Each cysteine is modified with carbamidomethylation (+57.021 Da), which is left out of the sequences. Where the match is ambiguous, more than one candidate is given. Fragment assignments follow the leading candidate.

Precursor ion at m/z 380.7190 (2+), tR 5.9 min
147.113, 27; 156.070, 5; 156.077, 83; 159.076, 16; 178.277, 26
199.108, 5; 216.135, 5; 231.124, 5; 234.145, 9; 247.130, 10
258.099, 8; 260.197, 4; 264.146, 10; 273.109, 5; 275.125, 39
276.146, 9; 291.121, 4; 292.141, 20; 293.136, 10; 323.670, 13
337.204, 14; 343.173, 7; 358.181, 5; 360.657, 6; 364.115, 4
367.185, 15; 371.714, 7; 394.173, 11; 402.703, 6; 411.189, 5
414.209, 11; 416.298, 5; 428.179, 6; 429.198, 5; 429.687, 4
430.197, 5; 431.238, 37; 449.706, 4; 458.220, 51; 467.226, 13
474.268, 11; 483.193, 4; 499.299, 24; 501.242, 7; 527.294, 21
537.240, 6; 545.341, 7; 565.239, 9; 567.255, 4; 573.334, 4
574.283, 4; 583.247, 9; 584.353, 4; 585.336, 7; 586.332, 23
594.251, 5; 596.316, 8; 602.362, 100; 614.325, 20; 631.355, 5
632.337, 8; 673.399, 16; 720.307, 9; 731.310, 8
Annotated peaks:
147.11	y1
260.20	y2
416.30	y3
545.34	y4
602.36	y5
673.40	y6
337.20	y6 2+
159.08	b2
501.24	b5
614.33	b6
584.35	y5-H2O
585.34	y5-NH3
596.32	b6-H2O
586.33	a6
371.71	parent-H2O 2+
343.17	GER internal
414.21	AGER internal
ID: SAGERLK
Confidence: confident
PTMs: none
Monoisotopic mass: 759.4239 Da
Share of listed intensity explained: 33%
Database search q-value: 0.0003
Precursor neutral mass: 759.423 Da
Order taken from the database: none

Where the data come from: Organisms in this study: Homo sapiens and Mus musculus. Peptides were generated by digestion with trypsin. Peptides were fragmented with HCD and the spectra were recorded on Orbitrap Fusion Lumos.